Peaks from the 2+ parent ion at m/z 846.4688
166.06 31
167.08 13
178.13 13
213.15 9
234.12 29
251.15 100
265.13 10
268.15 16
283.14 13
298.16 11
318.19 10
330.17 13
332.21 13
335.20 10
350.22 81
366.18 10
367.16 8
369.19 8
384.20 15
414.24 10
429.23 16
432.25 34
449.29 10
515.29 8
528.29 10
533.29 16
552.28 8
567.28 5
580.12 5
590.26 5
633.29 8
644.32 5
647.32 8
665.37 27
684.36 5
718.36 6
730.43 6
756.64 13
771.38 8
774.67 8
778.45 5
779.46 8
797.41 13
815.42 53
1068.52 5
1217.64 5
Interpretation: IHVVSELVPGQTPSTK, very strong, 99%
Mods: none | Calculated monoisotopic mass: 1690.9254 Da | Bonds covered: 9 of 15 | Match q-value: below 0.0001 | Protein: Large ribosomal subunit protein uL4 (rplD, Q8NT08) | Neutral mass: 1690.923 Da | Order not shown by the fragments: I1-H2, S5-E6, G10-Q11, P13-K16
Fragment annotation:
166.06 31 n/a
167.08 13 n/a
178.13 13 n/a
213.15 9 n/a
234.12 29 n/a
251.15 100 b2+
265.13 10 n/a
268.15 16 n/a
283.14 13 int(PGQ)
298.16 11 n/a
318.19 10 n/a
330.17 13 n/a
332.21 13 b3-H2O+
335.20 10 n/a
350.22 81 b3+
366.18 10 n/a
367.16 8 n/a
369.19 8 n/a
384.20 15 n/a
414.24 10 y4-H2O+
429.23 16 n/a
432.25 34 y4+
449.29 10 b4+
515.29 8 y5-H2O+
528.29 10 n/a
533.29 16 y5+
552.28 8 n/a
567.28 5 n/a
580.12 5 n/a
590.26 5 n/a
633.29 8 n/a
644.32 5 y6-NH3+
647.32 8 n/a
665.37 27 b6+
684.36 5 n/a
718.36 6 y7+
730.43 6 n/a
756.64 13 n/a
771.38 8 n/a
774.67 8 n/a
778.45 5 b7+
779.46 8 n/a
797.41 13 y8-H2O+
815.42 53 y8+
1068.52 5 n/a
1217.64 5 n/a

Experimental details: Sample: Corynebacterium glutamicum ATCC 13032. Proteins were subjected to digestion with trypsin. Acquired on TripleTOF 6600.